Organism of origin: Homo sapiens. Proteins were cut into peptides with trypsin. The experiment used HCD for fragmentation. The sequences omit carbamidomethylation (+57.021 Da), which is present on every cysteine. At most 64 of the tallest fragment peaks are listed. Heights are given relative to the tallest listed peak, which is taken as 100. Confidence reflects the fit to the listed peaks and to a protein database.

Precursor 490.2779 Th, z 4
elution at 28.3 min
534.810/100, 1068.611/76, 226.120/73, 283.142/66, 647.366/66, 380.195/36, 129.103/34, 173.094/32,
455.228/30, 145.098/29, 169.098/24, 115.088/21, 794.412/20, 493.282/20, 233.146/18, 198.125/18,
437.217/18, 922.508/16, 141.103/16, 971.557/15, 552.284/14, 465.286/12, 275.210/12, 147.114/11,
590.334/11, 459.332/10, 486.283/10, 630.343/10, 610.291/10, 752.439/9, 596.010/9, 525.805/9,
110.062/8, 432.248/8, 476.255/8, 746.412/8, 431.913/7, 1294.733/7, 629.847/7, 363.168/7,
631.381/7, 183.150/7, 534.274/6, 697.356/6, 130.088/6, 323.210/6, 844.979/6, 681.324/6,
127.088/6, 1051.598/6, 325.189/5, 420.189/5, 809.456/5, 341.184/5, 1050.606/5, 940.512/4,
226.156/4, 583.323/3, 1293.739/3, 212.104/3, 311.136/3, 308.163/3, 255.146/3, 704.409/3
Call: ATPANPLPQPPKDGDAIKK
Conf.: 0.99
Other candidates: none in contention
Mods: none
Error: +9.8 ppm
Backbone bonds with an ion: 13 of 18
Protein match: Glycine receptor subunit alpha-2 (GLRA2, P23416)
Stretches of unproven order: A1-T2, P8-Q9, P11-K12, G14-D15, A16-I17
Fragment assignments:
mz,ion
129.103,y1-H2O
130.088,y1-NH3
141.103,internal PA-CO
145.098,a2
147.114,y1
169.098,internal PA
173.094,b2
198.125,internal PQ-CO
212.104,internal NP
226.120,internal PQ
226.156,internal PK
275.210,y2
283.142,internal PAN
323.210,internal PPK
325.189,internal NPL
341.184,b4
380.195,internal PANP
431.913,y12³⁺
432.248,y12³⁺ isotope
437.217,b5-H2O
455.228,b5
459.332,y4
486.283,y9²⁺
493.282,internal PANPL
525.805,y10-H2O²⁺
534.274,b6-H2O
534.810,y10²⁺
552.284,b6
590.334,internal PANPLP
596.010,y17³⁺
610.291,internal PPKDGD
631.381,y6
647.366,y12²⁺
746.412,y7
752.439,y14²⁺
809.456,y15²⁺
844.979,y16²⁺
971.557,y9
1050.606,y10-H2O
1068.611,y10